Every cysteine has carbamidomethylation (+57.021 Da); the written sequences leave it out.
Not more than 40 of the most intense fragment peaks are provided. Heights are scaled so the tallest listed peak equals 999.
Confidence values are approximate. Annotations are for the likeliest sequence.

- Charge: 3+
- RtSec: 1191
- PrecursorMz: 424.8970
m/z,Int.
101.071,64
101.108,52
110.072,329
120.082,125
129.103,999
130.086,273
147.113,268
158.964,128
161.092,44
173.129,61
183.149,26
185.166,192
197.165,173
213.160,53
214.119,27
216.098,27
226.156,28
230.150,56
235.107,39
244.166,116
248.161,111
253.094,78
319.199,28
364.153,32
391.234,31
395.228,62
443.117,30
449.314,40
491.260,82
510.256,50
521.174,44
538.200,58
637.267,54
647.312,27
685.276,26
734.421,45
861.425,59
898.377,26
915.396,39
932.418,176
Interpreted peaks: 129.103 = y1-H2O+; 110.072 = imm H; 130.086 = y1-NH3+; 147.113 = y1+; 932.418 = y8+; 120.082 = imm F; 248.161 = y2+; 395.228 = y3+; 861.425 = b8-NH3+; 230.150 = y2-H2O+; 101.108 = a1+; 510.256 = y4+; 915.396 = y8-NH3+; 647.312 = y5+
Peptide call: KIVNGNHDFTK
Confidence in the match: near certain, 99%
Elemental formula: C56H89N17O17
Monoisotopic mass: 1271.6622 Da
Precursor error: +5.4 ppm
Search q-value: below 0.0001
Protein: Threonine--tRNA ligase (thrS, A0A0B7GZ01)
Position in protein: 67-77

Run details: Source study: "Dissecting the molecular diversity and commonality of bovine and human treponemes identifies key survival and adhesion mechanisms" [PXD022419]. Experimental condition: material: cell pellet. For digestion, trypsin was used. The instrument in this experiment was Q Exactive.